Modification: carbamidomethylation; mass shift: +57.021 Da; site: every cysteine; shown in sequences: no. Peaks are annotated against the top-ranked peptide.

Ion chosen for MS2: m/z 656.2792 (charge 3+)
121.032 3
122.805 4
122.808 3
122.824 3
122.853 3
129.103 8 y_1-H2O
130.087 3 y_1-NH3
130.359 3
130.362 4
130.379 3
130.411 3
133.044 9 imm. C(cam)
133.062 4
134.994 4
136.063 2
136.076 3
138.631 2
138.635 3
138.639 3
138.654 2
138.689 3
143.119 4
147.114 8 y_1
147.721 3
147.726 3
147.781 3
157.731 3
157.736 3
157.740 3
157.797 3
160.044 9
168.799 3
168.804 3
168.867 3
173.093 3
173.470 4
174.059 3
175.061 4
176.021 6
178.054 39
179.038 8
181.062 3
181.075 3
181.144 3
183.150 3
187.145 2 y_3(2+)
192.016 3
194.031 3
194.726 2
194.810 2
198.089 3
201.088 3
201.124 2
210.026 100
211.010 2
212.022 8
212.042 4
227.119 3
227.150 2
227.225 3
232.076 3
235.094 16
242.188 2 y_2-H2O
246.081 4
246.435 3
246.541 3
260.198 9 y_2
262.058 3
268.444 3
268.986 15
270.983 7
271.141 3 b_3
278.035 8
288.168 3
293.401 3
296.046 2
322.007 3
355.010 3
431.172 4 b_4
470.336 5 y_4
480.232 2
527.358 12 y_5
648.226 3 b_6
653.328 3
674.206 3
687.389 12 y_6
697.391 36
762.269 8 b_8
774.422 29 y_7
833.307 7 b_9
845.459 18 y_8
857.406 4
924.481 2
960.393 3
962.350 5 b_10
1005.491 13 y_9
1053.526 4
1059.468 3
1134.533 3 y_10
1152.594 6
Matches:
1) AAQCGCGGAECASCGPILK	secure
Theoretical neutral mass: 1965.8165 Da | Explained intensity: 26% | Stretches of unproven order: A1-Q3, G5-C6

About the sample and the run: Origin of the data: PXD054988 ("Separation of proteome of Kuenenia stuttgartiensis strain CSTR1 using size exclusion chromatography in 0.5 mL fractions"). Biological source: Candidatus Kuenenia stuttgartensis. Experimental condition: run type: fraction series; strain: CSTR1; material: cell extract; extract: size exclusion fraction F4 (0.5 mL); fraction: F4. Proteins were subjected to digestion with trypsin. Instrument: Orbitrap Fusion; fragmentation: HCD.